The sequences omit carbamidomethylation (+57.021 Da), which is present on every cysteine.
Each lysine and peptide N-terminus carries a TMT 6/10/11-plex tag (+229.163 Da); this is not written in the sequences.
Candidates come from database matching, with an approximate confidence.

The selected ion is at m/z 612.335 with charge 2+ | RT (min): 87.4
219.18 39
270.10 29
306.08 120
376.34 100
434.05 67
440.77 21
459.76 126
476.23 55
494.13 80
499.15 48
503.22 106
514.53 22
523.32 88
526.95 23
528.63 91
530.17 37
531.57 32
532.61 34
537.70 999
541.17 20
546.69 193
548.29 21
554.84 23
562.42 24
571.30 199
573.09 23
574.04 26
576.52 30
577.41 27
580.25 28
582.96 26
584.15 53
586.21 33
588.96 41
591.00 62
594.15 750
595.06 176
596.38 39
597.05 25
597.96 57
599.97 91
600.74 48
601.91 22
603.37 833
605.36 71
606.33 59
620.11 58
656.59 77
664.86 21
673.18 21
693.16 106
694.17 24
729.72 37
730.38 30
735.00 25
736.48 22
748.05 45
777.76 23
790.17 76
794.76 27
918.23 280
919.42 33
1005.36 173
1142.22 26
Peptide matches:
- FVQWQSSI, 99%
Share of listed intensity explained: 28%
Bond coverage: 5 of 7
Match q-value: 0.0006
From protein: Protein tweety homolog 1 (Ttyh1, Q9D3A9)
Protein's organism: Mus musculus
Observed mass: 1222.655 Da
Residues the ladder does not order: F1-V2, S7-I8
Fragment ions:
306.08,y3
434.05,y4
476.23,b2
586.21,b3-H2O
603.37,precursor-H2O++
620.11,y5
790.17,b4
918.23,b5
919.42,b5 13C
1005.36,b6

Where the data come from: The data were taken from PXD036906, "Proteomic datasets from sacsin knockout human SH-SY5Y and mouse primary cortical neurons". This sample is of Mus musculus origin. The study asks how loss of sacsin, the protein mutated in the inherited cerebellar ataxia ARSACS, causes cellular deficits. Sacsin knockout and wild type human SH-SY5Y cells and mouse primary cortical neurons were profiled by proteome, phosphoproteome, kinome and surfaceome analyses. The single run here is a TMT-multiplexed primary neuron proteome search result that combines both genotypes. The proteins had been digested by trypsin. Note that fragmentation was by CID. Fragment m/z values are accurate only to about 0.5.